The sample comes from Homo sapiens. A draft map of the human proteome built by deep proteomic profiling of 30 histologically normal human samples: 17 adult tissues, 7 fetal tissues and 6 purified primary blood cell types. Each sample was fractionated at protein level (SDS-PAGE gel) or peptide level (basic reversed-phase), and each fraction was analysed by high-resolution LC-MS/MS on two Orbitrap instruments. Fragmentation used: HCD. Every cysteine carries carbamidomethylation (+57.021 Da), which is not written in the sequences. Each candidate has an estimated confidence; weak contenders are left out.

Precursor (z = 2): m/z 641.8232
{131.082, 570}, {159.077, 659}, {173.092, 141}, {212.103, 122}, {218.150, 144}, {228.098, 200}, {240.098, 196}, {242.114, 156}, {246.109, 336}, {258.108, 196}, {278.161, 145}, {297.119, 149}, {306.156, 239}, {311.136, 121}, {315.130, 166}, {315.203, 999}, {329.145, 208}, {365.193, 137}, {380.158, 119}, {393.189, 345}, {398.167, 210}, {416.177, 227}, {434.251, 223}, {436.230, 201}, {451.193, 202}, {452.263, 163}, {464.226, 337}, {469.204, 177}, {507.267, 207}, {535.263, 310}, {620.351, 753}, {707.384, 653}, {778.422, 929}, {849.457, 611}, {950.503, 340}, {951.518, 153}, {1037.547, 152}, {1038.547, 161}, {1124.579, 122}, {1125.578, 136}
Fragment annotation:
218.15,y_2
315.20,y_3
452.26,y_4
620.35,y_6
707.38,y_7
778.42,y_8
849.46,y_9
950.50,y_10
1037.55,y_11
1124.58,y_12
159.08,b_2
246.11,b_3
434.25,y_4-H2O
228.10,b_3-H2O
315.13,b_4-H2O
416.18,b_5-H2O
131.08,a_2
173.09,internal-TA
306.16,internal-PAH
393.19,internal-SPAH
1038.55,y_11+i
1125.58,y_12+i
Rank 1: SASSTAASPAHPAK
P(correct): 99%
Competing matches: -
PTMs: none | Formula: C53H87N17O20 | Protein: E1A-binding protein p400 (EP400, Q96L91) | Protein positions: 1540-1553 | Species: Homo sapiens | Precursor neutral mass: 1281.632 Da | Order not fixed by the main ion series: S1-A2, P9-A10, A13-K14